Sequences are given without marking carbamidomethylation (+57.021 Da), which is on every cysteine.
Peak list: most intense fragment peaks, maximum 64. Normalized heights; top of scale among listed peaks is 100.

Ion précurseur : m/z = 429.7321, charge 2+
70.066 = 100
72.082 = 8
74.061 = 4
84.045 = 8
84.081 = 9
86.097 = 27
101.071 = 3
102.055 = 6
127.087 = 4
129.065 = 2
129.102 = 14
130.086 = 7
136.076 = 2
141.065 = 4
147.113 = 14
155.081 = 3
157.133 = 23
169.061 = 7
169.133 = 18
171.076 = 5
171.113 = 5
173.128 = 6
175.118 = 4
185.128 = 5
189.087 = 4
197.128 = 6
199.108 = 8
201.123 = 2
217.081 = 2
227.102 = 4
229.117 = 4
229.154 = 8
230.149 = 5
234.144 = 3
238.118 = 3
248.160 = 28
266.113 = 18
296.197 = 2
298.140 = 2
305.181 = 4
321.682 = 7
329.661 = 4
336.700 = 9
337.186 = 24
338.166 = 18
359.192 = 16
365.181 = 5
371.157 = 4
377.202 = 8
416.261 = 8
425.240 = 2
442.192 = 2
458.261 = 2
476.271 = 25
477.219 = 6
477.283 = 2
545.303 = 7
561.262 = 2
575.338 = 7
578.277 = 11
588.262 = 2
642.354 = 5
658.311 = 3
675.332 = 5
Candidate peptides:
- EGPVVETK (firm)
Molecular formula: C37H63N9O14
Intensity explained: 60%
Cleavages seen: 6 of 7
Source protein: Uncharacterized protein ces2b (ces2b, A0A8M9PZ17)
Position in protein: 1079-1086
Taxon: Danio rerio
Order not shown by the fragments: E1-G2
Interpreted peaks: 70.066 [Imm-P], 72.082 [Imm-V], 74.061 [Imm-T], 84.045 [Imm-E-H2O], 84.081 [Imm-K-NH3], 102.055 [a1], 127.087 [int GP-CO], 129.102 [y1-H2O], 130.086 [y1-NH3], 147.113 [y1], 155.081 [int GP], 169.061 [b2-H2O], 169.133 [int PV-CO], 197.128 [int PV], 201.123 [int VE-CO], 229.117 [int VE], 230.149 [y2-H2O], 248.160 [y2], 266.113 [b3-H2O], 296.197 [int PVV], 336.700 [y6++], 359.192 [y3-H2O], 365.181 [b4-H2O], 377.202 [y3], 425.240 [int PVVE], 458.261 [y4-H2O], 476.271 [y4], 575.338 [y5]

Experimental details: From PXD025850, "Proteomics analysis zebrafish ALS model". The specimen is from Danio rerio. Sample details: material: whole larvae; time: 6 days post fertilization. Protein digestion was performed with trypsin. These spectra were measured on Q Exactive.